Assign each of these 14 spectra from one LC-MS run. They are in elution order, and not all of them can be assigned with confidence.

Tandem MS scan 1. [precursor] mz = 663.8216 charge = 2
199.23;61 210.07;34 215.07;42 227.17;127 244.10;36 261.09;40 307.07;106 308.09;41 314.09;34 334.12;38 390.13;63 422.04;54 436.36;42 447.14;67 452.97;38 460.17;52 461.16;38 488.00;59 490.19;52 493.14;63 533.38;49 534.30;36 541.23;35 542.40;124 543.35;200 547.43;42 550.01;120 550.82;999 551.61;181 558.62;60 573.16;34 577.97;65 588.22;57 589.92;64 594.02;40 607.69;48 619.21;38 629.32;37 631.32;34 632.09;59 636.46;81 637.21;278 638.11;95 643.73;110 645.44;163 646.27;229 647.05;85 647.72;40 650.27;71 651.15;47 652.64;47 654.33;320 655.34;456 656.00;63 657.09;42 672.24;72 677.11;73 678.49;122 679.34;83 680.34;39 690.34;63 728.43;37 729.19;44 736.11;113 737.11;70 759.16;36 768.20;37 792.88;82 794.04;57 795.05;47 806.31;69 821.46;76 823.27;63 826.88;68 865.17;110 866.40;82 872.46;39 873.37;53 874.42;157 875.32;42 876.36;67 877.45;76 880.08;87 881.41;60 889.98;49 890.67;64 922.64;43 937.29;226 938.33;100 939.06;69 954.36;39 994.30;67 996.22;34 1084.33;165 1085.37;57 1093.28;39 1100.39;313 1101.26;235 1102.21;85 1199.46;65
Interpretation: ILYGGSVSGAN[Deamidated]C[Carbamidomethyl]K
Assignment confidence: secure
Could also be: -
Modifications: deamidation on N11 and carbamidomethylation on C12
Mass error: +0.1 ppm
Ions assigned: 199.23 is a2; 227.17 is b2; 307.07 is y2; 390.13 is b3; 422.04 is y3; 447.14 is b4; 493.14 is y4; 550.01 is y5; 550.82 is y11 2+; 573.16 is b6-H2O; 619.21 is y6-H2O; 637.21 is y6; 638.11 is y6 isotope; 654.33 is precursor-H2O 2+; 672.24 is b7-H2O; 690.34 is b7; 736.11 is y7; 737.11 is y7 isotope; 823.27 is y8; 880.08 is y9; 937.29 is y10; 938.33 is y10 isotope; 1100.39 is y11; 1101.26 is y11 isotope

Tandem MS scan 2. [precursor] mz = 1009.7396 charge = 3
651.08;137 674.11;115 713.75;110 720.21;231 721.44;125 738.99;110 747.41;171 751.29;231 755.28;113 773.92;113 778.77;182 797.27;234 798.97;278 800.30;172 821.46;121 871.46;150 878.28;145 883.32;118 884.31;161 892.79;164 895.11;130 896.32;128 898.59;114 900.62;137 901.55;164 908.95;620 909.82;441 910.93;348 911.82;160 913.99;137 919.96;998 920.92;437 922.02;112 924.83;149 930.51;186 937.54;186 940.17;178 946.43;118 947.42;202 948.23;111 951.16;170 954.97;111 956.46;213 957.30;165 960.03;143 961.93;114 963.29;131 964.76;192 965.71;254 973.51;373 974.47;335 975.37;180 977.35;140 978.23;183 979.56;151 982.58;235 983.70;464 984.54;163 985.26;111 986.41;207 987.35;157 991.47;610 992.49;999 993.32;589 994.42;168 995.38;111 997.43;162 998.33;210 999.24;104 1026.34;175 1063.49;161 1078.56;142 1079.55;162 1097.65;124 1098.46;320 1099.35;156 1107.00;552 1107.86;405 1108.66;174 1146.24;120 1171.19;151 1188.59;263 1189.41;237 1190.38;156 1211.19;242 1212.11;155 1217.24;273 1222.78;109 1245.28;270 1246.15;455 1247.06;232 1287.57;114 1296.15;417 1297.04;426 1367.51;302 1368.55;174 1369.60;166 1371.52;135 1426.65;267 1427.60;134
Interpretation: YGSETGGYGSTEPGQYGSETGGYGSTEGNR with a sodium ion in place of a proton (+21.982 Da) (unlocalised)
Assignment confidence: probable
Could also be: -
Ions assigned: 720.21 is y7; 778.77 is y15 2+; 871.46 is y17 2+; 883.32 is y8; 919.96 is y18 2+; 997.43 is y10; 1078.56 is y21 2+; 1098.46 is y11; 1099.35 is y11 isotope; 1107.00 is y22 2+; 1188.59 is y23 2+; 1217.24 is y24 2+; 1296.15 is y26 2+

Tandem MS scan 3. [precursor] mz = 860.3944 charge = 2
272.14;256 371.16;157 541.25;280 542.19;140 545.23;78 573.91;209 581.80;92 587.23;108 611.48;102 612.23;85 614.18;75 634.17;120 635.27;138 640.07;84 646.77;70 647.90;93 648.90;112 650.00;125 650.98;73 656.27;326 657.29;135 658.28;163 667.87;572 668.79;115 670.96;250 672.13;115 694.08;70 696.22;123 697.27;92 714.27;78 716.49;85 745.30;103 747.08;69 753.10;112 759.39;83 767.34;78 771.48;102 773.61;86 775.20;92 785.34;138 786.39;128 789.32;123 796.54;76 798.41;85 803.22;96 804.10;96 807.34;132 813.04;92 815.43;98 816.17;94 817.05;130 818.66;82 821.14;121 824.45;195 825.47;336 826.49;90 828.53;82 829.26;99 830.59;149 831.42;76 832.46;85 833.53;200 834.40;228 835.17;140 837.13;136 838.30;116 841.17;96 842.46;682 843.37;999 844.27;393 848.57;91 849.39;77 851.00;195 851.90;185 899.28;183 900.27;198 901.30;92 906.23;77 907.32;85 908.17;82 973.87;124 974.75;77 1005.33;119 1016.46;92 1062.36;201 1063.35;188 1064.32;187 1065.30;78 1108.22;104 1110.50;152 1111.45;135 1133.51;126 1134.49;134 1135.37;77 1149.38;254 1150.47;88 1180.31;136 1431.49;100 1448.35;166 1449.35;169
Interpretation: SPTGDEAYNEN[Deamidated]GLVPR
Assignment confidence: probable
Could also be: -
Modifications: deamidation on N11
Mass error: -0.3 ppm
Ions assigned: 272.14 is y2; 371.16 is y3; 541.25 is y5; 587.23 is b6; 640.07 is b7-H2O; 656.27 is y6; 657.29 is y6 isotope; 658.28 is b7; 767.34 is y7-H2O; 785.34 is y7; 803.22 is b8-H2O; 817.05 is y15 2+; 821.14 is b8; 899.28 is y8; 1062.36 is y9; 1133.51 is y10; 1431.49 is b14-NH3; 1448.35 is b14; 1449.35 is b14 isotope

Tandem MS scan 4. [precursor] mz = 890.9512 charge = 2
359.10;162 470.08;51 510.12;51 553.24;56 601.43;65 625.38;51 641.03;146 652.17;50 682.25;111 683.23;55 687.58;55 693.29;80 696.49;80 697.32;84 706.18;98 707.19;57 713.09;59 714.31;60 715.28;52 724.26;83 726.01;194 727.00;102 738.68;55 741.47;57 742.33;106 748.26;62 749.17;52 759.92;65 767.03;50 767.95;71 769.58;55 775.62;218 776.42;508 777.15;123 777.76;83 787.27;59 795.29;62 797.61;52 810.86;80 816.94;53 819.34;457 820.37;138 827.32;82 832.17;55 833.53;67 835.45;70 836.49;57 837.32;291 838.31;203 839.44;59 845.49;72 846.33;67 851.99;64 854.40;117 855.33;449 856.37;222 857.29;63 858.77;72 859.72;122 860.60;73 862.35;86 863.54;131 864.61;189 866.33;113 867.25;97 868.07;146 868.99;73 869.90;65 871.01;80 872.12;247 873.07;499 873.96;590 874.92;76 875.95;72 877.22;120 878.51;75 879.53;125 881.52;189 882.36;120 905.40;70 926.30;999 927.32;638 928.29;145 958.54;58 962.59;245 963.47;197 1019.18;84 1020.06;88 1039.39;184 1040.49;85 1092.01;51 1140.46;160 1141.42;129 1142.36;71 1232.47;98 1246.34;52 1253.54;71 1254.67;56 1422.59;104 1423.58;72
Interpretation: ETPAELTLPNNIQ[Deamidated]PDK
Assignment confidence: uncertain
Could also be: ETPAELTLPN[Deamidated]NIQPDK, outside chance; ETPAELTLPNN[Deamidated]IQPDK, outside chance
Ions assigned for the leading candidate: 359.10 is y3; 470.08 is y4-H2O; 510.12 is b5-H2O; 697.32 is y6-H2O; 714.31 is a7; 715.28 is y6; 724.26 is b7-H2O; 742.33 is b7; 827.32 is a8; 837.32 is b8-H2O; 855.33 is b8; 856.37 is b8 isotope; 926.30 is y8; 927.32 is y8 isotope; 1039.39 is y9; 1040.49 is y9 isotope; 1140.46 is y10; 1141.42 is y10 isotope; 1253.54 is y11; 1254.67 is y11 isotope; 1422.59 is b13; 1423.58 is b13 isotope

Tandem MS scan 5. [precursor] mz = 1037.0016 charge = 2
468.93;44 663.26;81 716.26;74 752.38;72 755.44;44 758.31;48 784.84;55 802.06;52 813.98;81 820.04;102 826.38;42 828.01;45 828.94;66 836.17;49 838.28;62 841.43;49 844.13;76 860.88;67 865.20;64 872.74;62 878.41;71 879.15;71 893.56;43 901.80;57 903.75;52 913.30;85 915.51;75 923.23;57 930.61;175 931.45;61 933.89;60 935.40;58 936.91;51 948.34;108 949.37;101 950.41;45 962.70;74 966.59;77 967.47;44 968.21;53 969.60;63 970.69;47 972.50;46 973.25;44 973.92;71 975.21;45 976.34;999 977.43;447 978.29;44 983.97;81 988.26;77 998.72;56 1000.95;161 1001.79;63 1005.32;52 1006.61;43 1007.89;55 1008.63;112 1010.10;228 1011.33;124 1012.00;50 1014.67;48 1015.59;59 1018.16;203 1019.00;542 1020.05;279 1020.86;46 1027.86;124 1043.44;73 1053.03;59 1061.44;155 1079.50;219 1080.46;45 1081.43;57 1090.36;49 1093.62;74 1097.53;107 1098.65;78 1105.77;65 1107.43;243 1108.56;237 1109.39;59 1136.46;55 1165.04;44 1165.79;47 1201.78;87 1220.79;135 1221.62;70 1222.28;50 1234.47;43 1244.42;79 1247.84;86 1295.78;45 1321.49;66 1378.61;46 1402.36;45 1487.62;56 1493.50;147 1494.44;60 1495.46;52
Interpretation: TLTTYN[Deamidated]GTLMPQTEQAFR
Assignment confidence: probable
Could also be: -
Modifications: deamidation on N6
Mass error: +0.1 ppm
Ions assigned: 752.38 is b7; 820.04 is y14-H2O 2+; 948.34 is b9-H2O; 976.34 is y8; 977.43 is y8 isotope; 1027.86 is precursor-H2O 2+; 1079.50 is b10-H2O; 1097.53 is b10; 1098.65 is b10 isotope; 1107.43 is y9; 1321.49 is y11; 1378.61 is y12; 1493.50 is y13; 1494.44 is y13 isotope

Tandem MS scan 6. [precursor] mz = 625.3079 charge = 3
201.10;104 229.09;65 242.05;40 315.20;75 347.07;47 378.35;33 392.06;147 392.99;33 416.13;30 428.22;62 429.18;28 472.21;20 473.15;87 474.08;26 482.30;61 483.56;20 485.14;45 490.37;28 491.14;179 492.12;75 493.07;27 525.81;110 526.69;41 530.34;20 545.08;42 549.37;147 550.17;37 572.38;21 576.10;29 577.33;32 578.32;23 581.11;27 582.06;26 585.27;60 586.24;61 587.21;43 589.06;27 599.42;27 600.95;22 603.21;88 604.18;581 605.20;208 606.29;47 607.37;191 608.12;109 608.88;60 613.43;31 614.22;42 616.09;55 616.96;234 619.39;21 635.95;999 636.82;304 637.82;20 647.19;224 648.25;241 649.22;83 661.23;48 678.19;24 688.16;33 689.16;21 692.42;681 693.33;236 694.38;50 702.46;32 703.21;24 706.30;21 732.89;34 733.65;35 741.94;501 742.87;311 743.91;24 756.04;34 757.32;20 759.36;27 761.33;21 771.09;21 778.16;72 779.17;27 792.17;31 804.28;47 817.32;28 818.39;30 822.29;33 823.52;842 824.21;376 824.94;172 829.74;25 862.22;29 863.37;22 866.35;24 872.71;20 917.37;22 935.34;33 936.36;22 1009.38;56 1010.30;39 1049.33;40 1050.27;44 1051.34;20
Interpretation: DLYVLGYSDTFN[Deamidated]GRPR
Assignment confidence: favoured
Could also be: -
Ions assigned: 201.10 is a2; 229.09 is b2; 392.06 is b3; 392.99 is b3 isotope; 428.22 is y3; 473.15 is b4-H2O or y8-H2O 2+; 485.14 is y4; 491.14 is b4; 492.12 is b4 isotope; 525.81 is y9 2+; 549.37 is y14 3+; 604.18 is b5; 605.20 is b5 isotope; 607.37 is y10 2+; 635.95 is y11 2+; 661.23 is b6; 692.42 is y12 2+; 741.94 is y13 2+; 823.52 is y14 2+; 824.21 is b7

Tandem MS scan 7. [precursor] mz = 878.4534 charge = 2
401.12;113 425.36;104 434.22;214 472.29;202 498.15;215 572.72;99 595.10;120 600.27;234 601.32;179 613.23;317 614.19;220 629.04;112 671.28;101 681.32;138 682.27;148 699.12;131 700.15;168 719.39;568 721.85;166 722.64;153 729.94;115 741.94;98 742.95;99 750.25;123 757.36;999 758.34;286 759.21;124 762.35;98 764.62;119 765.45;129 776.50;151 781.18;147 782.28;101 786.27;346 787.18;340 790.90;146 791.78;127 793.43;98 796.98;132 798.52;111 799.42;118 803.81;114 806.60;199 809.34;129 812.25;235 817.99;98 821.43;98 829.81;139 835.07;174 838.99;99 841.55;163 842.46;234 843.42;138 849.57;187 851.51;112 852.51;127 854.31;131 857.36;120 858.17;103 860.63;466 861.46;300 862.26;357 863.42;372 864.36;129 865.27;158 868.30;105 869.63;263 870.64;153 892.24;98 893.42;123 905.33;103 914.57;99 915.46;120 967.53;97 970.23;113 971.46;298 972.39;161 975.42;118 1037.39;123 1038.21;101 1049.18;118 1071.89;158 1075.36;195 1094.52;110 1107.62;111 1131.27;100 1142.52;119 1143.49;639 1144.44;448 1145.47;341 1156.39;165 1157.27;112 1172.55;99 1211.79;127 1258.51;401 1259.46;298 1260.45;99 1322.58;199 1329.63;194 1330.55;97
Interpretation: AIELADPMEN[Deamidated]AGAALIR
Assignment confidence: probable
Could also be: -
Modifications: deamidation on N10
Mass error: +2.8 ppm
Ions assigned: 401.12 is y3; 472.29 is y4; 498.15 is b5; 600.27 is y6; 613.23 is b6; 671.28 is y7; 682.27 is a7; 786.27 is y8; 869.63 is precursor-H2O 2+; 915.46 is y9; 1143.49 is y11; 1144.44 is y11 isotope; 1156.39 is b11; 1157.27 is b11 isotope; 1258.51 is y12; 1259.46 is y12 isotope; 1329.63 is y13; 1330.55 is y13 isotope

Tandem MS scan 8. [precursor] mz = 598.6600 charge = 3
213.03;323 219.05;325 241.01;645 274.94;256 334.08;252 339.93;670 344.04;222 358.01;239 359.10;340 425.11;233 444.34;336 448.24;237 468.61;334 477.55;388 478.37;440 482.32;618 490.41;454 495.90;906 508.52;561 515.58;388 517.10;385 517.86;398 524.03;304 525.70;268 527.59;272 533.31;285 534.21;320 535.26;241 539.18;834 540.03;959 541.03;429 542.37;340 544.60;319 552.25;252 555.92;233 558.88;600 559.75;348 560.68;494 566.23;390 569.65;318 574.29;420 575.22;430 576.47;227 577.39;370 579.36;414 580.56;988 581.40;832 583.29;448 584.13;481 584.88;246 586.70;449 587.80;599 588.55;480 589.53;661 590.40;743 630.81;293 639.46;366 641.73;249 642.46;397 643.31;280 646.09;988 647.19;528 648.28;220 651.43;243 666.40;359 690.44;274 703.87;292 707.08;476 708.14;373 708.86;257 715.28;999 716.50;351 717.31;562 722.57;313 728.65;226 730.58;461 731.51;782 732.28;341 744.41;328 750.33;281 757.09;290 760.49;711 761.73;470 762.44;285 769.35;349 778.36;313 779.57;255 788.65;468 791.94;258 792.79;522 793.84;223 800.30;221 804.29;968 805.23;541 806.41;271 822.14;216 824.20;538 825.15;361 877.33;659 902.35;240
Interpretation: HILAVLDDLSAEQ[Deamidated]LGAK
Assignment confidence: probable
Could also be: -
Modifications: deamidation on Q13
Mass error: +0.6 ppm
Ions assigned: 274.94 is y3; 495.90 is b9 2+; 517.10 is y5; 534.21 is b5; 539.18 is b10 2+; 574.29 is y11 2+; 630.81 is y12 2+; 639.46 is b12 2+; 646.09 is y6; 647.19 is y6 isotope; 703.87 is b13 2+; 717.31 is y7; 760.49 is b14 2+; 762.44 is b7; 804.29 is y8; 805.23 is y8 isotope; 877.33 is b8

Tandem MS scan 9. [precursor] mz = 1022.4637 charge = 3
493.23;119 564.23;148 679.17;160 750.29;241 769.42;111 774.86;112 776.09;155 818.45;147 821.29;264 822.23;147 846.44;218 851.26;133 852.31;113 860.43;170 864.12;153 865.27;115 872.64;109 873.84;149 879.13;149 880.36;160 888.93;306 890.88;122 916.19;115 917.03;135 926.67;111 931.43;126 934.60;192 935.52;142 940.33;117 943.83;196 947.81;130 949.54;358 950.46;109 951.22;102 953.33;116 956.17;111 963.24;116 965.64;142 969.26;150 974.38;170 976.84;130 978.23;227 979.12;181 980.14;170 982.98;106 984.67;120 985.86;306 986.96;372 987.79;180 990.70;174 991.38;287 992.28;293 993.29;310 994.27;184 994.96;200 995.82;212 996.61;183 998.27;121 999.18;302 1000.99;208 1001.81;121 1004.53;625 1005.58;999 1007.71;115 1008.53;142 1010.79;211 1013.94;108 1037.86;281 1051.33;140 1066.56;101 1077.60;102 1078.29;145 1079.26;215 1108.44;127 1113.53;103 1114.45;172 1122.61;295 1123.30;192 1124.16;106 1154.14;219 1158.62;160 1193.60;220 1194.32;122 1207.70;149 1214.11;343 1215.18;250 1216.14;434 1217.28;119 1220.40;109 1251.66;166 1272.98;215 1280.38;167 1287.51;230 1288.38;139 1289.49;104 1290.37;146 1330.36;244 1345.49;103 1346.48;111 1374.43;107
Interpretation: DGFWEPHQEASSGSGFGPLSGLAADASVC[Carbamidomethyl]K with an M+1 precursor
Assignment confidence: favoured
Could also be: DGFWEPHQ[Deamidated]EASSGSGFGPLSGLAADASVC[Carbamidomethyl]K, outside chance
Ions assigned for the leading candidate: 493.23 is y4; 564.23 is y5; 679.17 is y6; 750.29 is y7; 821.29 is y8; 822.23 is y8 isotope; 851.26 is b7-H2O or b16-H2O 2+; 860.43 is b16 2+; 888.93 is b17 2+; 890.88 is y19 2+; 934.60 is y20 2+ or y9; 991.38 is y10; 1078.29 is y11; 1122.61 is b22 2+; 1193.60 is b24 2+; 1345.49 is y14

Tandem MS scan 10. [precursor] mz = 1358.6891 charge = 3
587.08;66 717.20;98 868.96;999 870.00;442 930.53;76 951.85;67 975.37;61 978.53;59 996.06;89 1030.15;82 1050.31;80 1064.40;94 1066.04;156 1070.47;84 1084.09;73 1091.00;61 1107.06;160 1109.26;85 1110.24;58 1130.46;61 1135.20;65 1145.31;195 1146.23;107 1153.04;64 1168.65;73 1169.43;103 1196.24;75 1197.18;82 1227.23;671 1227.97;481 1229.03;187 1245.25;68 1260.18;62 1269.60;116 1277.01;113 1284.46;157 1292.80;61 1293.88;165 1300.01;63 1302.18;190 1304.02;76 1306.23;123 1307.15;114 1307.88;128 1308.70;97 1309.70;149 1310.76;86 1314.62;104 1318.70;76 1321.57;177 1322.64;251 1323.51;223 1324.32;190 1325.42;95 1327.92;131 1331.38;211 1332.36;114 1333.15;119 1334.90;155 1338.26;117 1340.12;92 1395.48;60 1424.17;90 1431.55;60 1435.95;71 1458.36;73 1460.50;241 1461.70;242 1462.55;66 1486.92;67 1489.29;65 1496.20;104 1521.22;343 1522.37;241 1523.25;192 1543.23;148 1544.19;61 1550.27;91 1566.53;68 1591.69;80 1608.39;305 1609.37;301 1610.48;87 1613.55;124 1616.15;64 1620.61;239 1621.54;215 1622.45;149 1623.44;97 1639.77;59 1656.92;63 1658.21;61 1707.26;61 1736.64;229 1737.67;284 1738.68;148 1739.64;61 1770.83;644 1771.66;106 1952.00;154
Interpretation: TLFGNEPTKPDYSAVPSAVFSQPPIGQVGLTEEQAIER with an M+1 precursor
Assignment confidence: favoured
Could also be: TLFGN[Deamidated]EPTKPDYSAVPSAVFSQPPIGQVGLTEEQAIER, outside chance
Ions assigned for the leading candidate: 868.96 is y16 2+; 975.37 is y8; 1050.31 is y19 2+; 1135.20 is y21 2+; 1145.31 is y10; 1146.23 is y10 isotope; 1169.43 is b22 2+ or y22-H2O 2+; 1227.23 is y23 2+; 1277.01 is y24 2+; 1322.64 is b25 2+; 1543.23 is y29 2+; 1620.61 is b15; 1621.54 is b15 isotope; 1639.77 is y15; 1736.64 is y16; 1737.67 is y16 isotope; 1770.83 is y33 2+; 1952.00 is y18

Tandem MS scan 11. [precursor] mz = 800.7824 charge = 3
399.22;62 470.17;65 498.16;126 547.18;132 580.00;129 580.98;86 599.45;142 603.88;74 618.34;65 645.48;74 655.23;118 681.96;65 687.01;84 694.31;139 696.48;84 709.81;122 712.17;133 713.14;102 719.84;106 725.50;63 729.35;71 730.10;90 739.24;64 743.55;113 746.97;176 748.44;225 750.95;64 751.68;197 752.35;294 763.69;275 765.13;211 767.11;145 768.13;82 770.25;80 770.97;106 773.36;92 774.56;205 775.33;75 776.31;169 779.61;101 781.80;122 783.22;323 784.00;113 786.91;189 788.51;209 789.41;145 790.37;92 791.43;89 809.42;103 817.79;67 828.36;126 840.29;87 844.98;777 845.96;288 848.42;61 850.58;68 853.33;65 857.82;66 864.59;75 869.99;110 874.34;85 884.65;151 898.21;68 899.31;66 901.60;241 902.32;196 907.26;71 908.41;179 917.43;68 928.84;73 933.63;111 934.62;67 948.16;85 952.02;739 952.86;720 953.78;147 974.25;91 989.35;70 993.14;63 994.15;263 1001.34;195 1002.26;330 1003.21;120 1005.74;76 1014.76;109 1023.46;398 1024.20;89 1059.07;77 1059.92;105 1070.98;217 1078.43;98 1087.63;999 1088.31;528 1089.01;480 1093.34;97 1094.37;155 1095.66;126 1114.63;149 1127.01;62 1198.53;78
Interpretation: LLGDVTIAN[Deamidated]GGVMPNIHNLLLPK
Assignment confidence: probable
Could also be: -
Modifications: deamidation on N9
Mass error: +0.3 ppm
Ions assigned: 399.22 is b4; 599.45 is b6; 645.48 is y11 2+; 809.42 is y15 2+; 844.98 is y16 2+; 901.60 is y17 2+; 952.02 is y18 2+; 1059.07 is y20 2+; 1087.63 is y21 2+

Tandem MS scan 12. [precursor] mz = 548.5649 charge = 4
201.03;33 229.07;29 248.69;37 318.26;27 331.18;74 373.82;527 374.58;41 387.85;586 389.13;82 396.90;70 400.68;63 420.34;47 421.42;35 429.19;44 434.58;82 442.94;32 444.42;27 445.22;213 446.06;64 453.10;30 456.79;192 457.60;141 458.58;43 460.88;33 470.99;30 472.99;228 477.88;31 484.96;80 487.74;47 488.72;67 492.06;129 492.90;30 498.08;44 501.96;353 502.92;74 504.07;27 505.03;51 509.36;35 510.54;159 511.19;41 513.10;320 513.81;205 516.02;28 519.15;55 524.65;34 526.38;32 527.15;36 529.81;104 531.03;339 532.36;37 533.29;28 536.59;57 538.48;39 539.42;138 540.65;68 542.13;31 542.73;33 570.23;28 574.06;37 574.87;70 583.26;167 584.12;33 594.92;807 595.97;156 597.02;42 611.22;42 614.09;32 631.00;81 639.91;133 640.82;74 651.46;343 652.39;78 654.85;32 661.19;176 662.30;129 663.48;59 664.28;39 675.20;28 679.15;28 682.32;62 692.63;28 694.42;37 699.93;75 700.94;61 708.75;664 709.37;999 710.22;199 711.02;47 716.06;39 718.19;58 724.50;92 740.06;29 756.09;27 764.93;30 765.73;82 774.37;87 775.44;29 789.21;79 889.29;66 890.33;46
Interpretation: LRLDYLDLYLIHFPVATK with an M+1 precursor
Assignment confidence: probable
Could also be: -
Modifications: none
Ions assigned: 387.85 is b6 2+; 445.22 is b7 2+; 456.79 is y8 2+; 472.99 is y12 3+; 501.96 is b8 2+; 513.10 is y9 2+; 583.26 is b9 2+; 594.92 is y10 2+; 631.00 is b10-H2O 2+; 639.91 is b10 2+; 651.46 is y11 2+; 661.19 is b5; 709.37 is y12 2+; 765.73 is y13 2+; 774.37 is b6; 775.44 is b6 isotope

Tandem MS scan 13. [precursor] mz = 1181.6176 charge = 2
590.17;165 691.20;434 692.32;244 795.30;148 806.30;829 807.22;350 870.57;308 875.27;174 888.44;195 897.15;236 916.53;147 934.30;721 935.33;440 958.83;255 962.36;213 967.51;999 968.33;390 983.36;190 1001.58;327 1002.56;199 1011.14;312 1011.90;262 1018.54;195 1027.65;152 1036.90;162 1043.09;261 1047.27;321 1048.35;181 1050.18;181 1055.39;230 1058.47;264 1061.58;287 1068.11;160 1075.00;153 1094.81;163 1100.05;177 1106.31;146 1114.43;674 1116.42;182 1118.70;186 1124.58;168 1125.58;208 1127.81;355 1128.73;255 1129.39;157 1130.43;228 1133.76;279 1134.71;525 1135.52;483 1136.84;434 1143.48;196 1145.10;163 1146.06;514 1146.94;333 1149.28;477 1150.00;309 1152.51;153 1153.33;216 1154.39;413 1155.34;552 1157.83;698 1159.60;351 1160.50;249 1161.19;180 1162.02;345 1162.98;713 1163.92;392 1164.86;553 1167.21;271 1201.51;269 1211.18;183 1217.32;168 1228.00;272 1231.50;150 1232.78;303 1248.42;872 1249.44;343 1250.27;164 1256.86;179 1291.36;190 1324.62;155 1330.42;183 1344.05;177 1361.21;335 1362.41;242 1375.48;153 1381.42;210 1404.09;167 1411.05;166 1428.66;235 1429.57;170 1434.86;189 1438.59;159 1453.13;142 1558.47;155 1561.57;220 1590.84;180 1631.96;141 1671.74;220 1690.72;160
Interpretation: IDLSPFQSLINSLQN[Deamidated]TASSVAR
Assignment confidence: probable
Could also be: -
Modifications: deamidation on N15
Mass error: +1.3 ppm
Ions assigned: 590.17 is y6; 691.20 is y7; 692.32 is y7 isotope; 806.30 is y8; 807.22 is y8 isotope; 934.30 is y9; 935.33 is y9 isotope; 967.51 is y18 2+; 983.36 is b9-H2O; 1011.14 is y19 2+; 1047.27 is y10; 1048.35 is y10 isotope; 1114.43 is b10; 1248.42 is y12; 1249.44 is y12 isotope; 1428.66 is b13; 1429.57 is b13 isotope; 1561.57 is y15; 1671.74 is b15

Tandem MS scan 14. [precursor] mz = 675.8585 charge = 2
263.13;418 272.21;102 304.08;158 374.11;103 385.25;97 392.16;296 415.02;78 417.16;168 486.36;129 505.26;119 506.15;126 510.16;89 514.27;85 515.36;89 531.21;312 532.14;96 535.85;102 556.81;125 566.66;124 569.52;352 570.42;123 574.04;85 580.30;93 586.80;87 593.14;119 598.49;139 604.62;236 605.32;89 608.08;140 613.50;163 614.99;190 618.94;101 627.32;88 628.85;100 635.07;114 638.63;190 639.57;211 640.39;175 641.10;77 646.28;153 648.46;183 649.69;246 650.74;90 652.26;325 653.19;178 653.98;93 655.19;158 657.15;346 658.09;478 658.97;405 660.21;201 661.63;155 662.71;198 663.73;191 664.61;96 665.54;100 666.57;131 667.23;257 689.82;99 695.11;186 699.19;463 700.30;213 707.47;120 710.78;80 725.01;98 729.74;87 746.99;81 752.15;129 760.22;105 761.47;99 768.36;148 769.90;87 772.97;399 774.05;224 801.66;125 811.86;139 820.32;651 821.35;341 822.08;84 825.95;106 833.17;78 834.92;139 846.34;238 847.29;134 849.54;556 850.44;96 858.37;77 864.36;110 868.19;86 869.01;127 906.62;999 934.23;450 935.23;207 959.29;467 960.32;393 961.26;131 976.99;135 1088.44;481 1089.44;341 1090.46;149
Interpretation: GVFINPAFIEPF
Assignment confidence: secure
Could also be: -
Modifications: none
Mass error: +0.3 ppm
Ions assigned: 263.13 is y2; 304.08 is b3; 392.16 is y3; 417.16 is b4; 505.26 is y4; 514.27 is b5-NH3; 531.21 is b5; 532.14 is b5 isotope; 652.26 is y5; 653.19 is y5 isotope; 699.19 is b7; 700.30 is b7 isotope; 820.32 is y7; 821.35 is y7 isotope; 846.34 is b8; 847.29 is b8 isotope; 934.23 is y8; 935.23 is y8 isotope; 959.29 is b9; 1088.44 is b10; 1089.44 is b10 isotope

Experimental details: Untargeted LC-MS runs of samples labelled Opuntia (prickly pear cactus), in two groups coded E and EndoR that were acquired on different occasions. Enzyme: trypsin. These are CID spectra. Low-resolution MS/MS; allow 0.5 m/z on fragment masses.